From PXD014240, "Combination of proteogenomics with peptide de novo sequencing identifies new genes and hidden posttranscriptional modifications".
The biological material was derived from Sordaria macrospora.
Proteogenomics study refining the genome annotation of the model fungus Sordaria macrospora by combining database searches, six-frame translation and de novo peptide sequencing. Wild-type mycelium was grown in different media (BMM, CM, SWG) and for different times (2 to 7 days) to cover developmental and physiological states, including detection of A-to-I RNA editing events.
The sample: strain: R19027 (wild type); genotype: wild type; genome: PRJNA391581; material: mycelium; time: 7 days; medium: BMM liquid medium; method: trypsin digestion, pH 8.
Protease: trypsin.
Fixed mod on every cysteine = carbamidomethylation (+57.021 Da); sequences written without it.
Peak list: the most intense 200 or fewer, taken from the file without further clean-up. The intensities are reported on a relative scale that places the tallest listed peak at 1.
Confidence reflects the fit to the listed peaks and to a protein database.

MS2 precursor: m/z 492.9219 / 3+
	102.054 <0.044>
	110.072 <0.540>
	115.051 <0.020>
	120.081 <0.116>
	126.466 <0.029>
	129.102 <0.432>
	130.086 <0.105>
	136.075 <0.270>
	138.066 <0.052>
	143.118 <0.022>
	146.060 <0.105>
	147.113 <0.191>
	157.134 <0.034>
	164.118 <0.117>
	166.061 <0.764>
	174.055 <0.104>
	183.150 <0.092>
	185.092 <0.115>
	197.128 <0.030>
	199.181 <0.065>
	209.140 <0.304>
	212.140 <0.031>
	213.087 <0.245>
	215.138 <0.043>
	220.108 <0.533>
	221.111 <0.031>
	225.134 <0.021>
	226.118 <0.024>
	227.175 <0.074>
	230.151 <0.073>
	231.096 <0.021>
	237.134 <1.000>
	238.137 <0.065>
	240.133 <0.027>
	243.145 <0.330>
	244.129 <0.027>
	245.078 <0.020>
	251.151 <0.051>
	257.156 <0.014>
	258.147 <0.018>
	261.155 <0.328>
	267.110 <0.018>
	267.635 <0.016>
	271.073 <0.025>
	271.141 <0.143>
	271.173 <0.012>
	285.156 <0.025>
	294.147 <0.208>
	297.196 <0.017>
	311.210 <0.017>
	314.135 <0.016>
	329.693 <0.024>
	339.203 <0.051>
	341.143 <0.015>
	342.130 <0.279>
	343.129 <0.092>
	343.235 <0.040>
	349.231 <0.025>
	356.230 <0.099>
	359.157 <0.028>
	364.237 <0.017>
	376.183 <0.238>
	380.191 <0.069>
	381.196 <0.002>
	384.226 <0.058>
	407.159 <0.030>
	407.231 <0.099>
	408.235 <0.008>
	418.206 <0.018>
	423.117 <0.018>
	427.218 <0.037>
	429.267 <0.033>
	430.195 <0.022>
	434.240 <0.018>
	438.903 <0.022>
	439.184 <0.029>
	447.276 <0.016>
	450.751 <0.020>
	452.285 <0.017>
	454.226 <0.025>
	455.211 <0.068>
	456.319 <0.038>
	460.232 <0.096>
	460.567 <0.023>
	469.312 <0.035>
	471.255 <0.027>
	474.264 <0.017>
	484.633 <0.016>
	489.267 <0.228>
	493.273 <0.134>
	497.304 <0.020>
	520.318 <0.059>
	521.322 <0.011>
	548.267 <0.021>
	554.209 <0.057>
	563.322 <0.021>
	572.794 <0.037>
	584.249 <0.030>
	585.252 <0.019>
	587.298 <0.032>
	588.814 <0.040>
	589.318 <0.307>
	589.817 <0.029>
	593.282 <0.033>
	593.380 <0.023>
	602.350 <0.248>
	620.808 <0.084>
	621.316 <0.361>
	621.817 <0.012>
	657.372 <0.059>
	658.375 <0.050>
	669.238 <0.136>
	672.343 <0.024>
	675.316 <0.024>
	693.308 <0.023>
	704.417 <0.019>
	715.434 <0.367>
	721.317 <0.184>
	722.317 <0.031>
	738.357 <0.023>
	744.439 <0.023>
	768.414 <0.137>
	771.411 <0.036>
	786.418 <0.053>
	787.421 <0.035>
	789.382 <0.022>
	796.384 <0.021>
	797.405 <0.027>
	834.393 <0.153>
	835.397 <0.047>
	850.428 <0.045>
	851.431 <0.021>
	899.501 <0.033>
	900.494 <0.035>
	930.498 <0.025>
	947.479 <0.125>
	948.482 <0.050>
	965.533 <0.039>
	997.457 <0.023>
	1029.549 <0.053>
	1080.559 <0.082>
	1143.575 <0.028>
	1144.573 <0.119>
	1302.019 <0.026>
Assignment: VHPDEIEHLIM(ox)K
Confidence: 0.99
Alternative assignments: n/a
PTMs: oxidation on M11
Monoisotopic mass: 1475.7443 Da
Explained intensity: 35%
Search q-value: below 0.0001
Neutral mass: 1475.744 Da
Explained peaks: 237.134 (b2+), 110.072 (Imm-H), 129.102 (y1-H2O+), 209.140 (a2+), 342.130 (internal-PDE), 294.147 (y2+), 147.113 (y1+), 721.317 (internal-PDEIEH), 768.414 (y6-H2O+), 493.273 (internal-IEHL), 130.086 (y1-NH3+), 407.231 (y3+), 620.808 (y10++), 230.151 (y2-CH4SO+), 380.191 (internal-IEH), 455.211 (internal-PDEI), 238.137 (b2+ isotope), 657.372 (y5+), 520.318 (y4+), 786.418 (y6+), 658.375 (y5+ isotope), 102.054 (Imm-E), 343.235 (y3-CH4SO+), 588.814 (y10-CH4SO++), 456.319 (y4-CH4SO+), 787.421 (y6+ isotope), 899.501 (y7+), 722.317 (internal-PDEIEH isotope), 1143.575 (y9+), 593.380 (y5-CH4SO+), 521.322 (y4+ isotope), 408.235 (y3+ isotope), 381.196 (internal-IEH isotope)